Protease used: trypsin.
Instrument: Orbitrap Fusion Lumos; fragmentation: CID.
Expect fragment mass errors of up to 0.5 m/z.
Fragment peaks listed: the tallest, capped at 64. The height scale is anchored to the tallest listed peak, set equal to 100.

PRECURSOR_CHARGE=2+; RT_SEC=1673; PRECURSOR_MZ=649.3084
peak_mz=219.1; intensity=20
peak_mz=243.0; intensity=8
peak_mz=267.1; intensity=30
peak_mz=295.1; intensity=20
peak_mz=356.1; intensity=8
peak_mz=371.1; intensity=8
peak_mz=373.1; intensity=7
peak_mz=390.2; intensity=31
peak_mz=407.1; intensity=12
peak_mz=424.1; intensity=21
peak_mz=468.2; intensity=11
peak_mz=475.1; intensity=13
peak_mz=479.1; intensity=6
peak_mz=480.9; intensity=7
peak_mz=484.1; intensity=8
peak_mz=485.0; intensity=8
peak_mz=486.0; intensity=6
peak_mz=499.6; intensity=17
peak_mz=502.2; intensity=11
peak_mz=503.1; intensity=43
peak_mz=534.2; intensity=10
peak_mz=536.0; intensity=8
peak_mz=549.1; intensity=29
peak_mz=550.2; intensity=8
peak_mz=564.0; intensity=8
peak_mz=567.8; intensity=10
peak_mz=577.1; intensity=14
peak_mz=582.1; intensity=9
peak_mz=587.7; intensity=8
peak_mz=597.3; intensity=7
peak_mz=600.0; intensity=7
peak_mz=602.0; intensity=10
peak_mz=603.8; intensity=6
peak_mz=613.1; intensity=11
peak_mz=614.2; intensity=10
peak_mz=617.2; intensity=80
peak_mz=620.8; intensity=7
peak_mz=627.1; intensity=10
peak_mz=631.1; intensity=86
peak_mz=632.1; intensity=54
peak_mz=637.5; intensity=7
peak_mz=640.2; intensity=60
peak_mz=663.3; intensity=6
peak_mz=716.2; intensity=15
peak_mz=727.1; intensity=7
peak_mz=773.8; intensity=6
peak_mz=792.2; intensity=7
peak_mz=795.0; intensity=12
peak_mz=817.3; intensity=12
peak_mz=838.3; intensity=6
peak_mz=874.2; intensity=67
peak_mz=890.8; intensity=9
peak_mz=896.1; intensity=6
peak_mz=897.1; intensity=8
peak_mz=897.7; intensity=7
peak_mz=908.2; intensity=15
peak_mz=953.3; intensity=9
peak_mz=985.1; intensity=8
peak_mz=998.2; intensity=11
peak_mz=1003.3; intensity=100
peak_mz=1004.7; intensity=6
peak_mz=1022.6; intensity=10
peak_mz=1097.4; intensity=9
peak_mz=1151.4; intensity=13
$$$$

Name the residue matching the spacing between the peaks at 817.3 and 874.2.
For a gap of 56.9, the match is glycine (G), with residue mass 57.0.

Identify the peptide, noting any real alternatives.
1. YMEGTNVLNEK (0.99)

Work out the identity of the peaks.
390.2 = y3; 503.1 = y4; 602.0 = y5; 716.2 = y6; 817.3 = y7; 874.2 = y8; 1003.3 = y9; 502.2 = y9 2+; 567.8 = y10 2+; 295.1 = b2; 424.1 = b3; 480.9 = b4; 582.1 = b5; 795.0 = b7; 908.2 = b8; 1151.4 = b10; 373.1 = y3-NH3; 564.0 = b5-H2O; 267.1 = a2; 640.2 = precursor-H2O 2+

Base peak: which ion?
m/z 1003.3 represents y9, namely the last 9 residues (EGTNVLNEK), charge 1+.

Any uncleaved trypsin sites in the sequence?
Count: 0.

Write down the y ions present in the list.
y3, y4, y5, y6, y7, y8, y9 and y10.